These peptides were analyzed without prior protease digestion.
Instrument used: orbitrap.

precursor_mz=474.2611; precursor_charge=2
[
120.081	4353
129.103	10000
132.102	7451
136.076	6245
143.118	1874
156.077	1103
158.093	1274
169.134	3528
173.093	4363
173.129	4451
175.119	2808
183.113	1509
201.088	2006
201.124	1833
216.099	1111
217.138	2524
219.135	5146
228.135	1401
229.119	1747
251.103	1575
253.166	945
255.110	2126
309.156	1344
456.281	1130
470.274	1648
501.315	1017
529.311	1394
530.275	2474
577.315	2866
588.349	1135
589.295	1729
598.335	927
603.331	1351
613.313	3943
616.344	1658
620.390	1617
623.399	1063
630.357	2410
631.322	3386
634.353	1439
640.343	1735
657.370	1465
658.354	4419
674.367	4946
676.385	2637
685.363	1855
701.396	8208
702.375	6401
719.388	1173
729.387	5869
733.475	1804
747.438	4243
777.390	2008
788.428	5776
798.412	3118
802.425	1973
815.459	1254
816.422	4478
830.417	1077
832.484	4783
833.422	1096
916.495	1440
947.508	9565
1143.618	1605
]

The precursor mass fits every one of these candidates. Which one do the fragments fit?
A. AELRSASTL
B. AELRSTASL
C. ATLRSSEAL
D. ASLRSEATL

Choose B, AELRSTASL.

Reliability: high, 99%
Peak identities:
m/z 701.40: a7
m/z 132.10: y1
m/z 729.39: b7
m/z 788.43: a8
m/z 219.14: y2
m/z 816.42: b8
m/z 658.35: b6
m/z 173.09: a2
m/z 747.44: y7
m/z 798.41: b8-H2O
m/z 630.36: a6
m/z 201.09: b2
m/z 201.12: y2-H2O
m/z 640.34: b6-H2O
m/z 616.34: y6-H2O
m/z 470.27: b4
m/z 634.35: y6